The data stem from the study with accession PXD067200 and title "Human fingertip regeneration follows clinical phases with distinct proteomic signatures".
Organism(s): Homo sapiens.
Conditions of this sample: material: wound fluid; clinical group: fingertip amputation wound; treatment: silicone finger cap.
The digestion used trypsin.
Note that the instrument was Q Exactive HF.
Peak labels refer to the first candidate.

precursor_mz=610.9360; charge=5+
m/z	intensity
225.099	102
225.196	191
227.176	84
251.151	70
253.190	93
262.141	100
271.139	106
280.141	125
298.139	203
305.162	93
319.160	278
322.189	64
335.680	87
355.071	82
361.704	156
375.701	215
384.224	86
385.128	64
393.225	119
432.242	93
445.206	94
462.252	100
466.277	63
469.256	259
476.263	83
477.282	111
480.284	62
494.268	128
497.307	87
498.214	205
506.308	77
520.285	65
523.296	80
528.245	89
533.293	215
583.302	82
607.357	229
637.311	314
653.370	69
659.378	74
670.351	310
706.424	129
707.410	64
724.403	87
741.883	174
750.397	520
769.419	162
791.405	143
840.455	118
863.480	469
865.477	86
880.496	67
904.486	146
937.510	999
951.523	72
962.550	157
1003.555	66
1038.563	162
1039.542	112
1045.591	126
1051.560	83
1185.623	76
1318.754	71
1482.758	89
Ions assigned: 262.141 y2, 462.252 y4, 533.293 y5, 670.351 y6, 335.680 y6^2, 769.419 y7, 840.455 y8, 937.510 y9, 469.256 y9^2, 1038.563 y10, 1185.623 y11, 1482.758 y14, 741.883 y14^2, 904.486 y25^3, 253.190 b2, 477.282 b4, 637.311 b5, 319.160 b5^2, 750.397 b6, 375.701 b6^2, 863.480 b7, 432.242 b7^2, 962.550 b8, 1318.754 b12, 1045.591 b9-H2O, 523.296 b9-H2O^2, 225.196 a2, 225.099 internal SH, 227.176 internal LL, 251.151 internal HL, 280.141 internal AAH, 298.139 internal PAE, 322.189 internal AHL, 385.128 internal SHC[Carbamidomethyl], 393.225 internal LAAH, 445.206 internal PAEF, 476.263 internal PAVHA, 498.214 internal LSHC[Carbamidomethyl]
Candidate: [Delta:H(2)C(2)]-LLSHC[Carbamidomethyl]LLVTLAAHLPAEFTPAVHASLDK
Match confidence: probable, 90%
Calculated monoisotopic mass: 3049.6423 Da; Precursor mass error: +0.4 ppm; Intensity explained: 74%; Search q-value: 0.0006; Protein match: Hemoglobin subunit alpha (HBA1, P69905); Position in protein: 101-128; Organism: Homo sapiens; Measured neutral mass: 3049.644 Da